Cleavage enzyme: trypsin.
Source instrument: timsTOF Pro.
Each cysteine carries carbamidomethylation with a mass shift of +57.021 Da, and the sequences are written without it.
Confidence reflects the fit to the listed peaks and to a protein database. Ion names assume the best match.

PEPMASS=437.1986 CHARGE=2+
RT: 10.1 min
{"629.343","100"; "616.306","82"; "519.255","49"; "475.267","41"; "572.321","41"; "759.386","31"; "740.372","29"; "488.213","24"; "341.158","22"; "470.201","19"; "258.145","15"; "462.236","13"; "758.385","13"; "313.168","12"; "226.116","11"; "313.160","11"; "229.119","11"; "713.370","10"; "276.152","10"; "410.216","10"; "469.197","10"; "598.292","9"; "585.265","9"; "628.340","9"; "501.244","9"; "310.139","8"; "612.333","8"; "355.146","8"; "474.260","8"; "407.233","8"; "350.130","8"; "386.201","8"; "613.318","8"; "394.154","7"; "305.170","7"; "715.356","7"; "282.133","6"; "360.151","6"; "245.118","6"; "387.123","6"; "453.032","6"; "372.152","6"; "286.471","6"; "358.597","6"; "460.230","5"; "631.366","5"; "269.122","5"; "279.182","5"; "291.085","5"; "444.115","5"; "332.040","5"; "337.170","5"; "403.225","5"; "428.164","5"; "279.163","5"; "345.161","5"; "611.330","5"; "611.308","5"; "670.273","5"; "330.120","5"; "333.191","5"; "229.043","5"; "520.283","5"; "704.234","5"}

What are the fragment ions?
ion	m/z
y2	276.152
y3	462.236
y4	519.255
y5	616.306
y6	713.370
b3	355.146
y2-H2O	258.145
y4-H2O	501.244
y5-H2O	598.292
b4-H2O	394.154
internal PGWE	470.201

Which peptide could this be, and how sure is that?
CPPGWEK 98%

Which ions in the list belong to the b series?
b3.